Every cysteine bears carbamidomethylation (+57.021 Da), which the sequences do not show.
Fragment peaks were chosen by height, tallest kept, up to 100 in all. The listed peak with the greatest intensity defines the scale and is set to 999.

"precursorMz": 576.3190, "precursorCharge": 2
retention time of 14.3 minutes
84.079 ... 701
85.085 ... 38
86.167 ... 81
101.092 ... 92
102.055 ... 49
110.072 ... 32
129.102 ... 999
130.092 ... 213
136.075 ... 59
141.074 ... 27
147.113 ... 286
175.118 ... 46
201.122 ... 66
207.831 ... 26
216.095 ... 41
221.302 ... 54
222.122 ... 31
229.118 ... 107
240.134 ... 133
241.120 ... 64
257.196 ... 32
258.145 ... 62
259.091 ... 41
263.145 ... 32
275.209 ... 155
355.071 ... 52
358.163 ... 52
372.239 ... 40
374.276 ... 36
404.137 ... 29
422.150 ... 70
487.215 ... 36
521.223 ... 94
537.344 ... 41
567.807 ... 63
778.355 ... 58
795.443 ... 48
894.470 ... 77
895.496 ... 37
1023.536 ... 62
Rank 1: KEVEEYVKK
Confidence: very high
Formula: C52H86N12O17
Theoretical neutral mass: 1150.6234 Da
Matched intensity: 53%
Bond coverage: 6 of 8
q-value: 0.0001
Taxon: Streptococcus pneumoniae
Fragment annotation: 102.06 = imm E, 129.10 = y1-H2O+, 136.08 = imm Y, 147.11 = y1+, 240.13 = b2-H2O+, 241.12 = b2-NH3+, 257.20 = y2-H2O+, 258.15 = b2+, 275.21 = y2+, 358.16 = int. EVE, 374.28 = y3+, 521.22 = int. VEEY, 537.34 = y4+, 567.81 = prec-NH3++, 778.36 = b6+, 1023.54 = y8+

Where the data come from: The study covers Streptococcus pneumoniae TIGR4 and Streptococcus pneumoniae D39. Conditions of this sample: strain: TIGR4; genotype: wild type; material: cell lysate; extract: size-exclusion fractions 4-5, >10 kDa, SDS-PAGE band. Proteins were subjected to digestion with trypsin. The mass spectrometer was Q Exactive HF.